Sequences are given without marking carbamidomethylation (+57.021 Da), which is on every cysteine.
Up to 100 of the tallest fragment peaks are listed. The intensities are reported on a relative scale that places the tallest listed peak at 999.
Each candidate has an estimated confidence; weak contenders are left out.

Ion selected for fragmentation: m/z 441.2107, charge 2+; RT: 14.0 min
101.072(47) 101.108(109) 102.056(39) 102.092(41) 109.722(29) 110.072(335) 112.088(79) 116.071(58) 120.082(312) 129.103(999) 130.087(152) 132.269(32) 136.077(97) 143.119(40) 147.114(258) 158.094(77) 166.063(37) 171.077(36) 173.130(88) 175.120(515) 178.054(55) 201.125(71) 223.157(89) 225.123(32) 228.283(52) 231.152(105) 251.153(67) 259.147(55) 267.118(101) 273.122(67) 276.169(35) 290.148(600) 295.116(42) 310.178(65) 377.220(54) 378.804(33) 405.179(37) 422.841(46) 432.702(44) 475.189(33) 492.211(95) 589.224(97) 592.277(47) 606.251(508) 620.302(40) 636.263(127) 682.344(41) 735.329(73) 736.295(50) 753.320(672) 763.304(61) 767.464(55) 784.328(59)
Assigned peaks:
| m/z | ion |
|---|---|
| 753.32 | y6+ |
| 290.15 | y2+ |
| 175.12 | y1+ |
| 606.25 | y5+ |
| 120.08 | imm(F) |
| 101.11 | a1+ |
| 589.22 | y5-NH3+ |
| 492.21 | y4+ |
| 112.09 | imm(R-NH3) |
| 158.09 | y1-NH3+ |
| 273.12 | y2-NH3+ |
| 259.15 | b2-NH3+ |
| 736.30 | y6-NH3+ |
| 592.28 | b5+ |
| 432.70 | precursor-NH3++ |
| 295.12 | y5-NH3++ |
| 405.18 | y3+ |
| 276.17 | b2+ |
Proposed peptides:
  KFNSDDR [0.99]
Modifications: none; Molecular formula: C36H56N12O14; Calculated monoisotopic mass: 880.4039 Da; Error: +3.3 ppm; Share of listed intensity explained: 49%; Residues the ladder does not order: none

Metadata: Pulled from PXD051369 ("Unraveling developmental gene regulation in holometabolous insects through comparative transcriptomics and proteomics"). organism=Bombyx mori. Sample details: material: whole animal; time: egg, freshly laid (white); stage: egg. Enzymatic digestion was performed using trypsin. Precursors were fragmented using HCD; instrument: Orbitrap Exploris 480.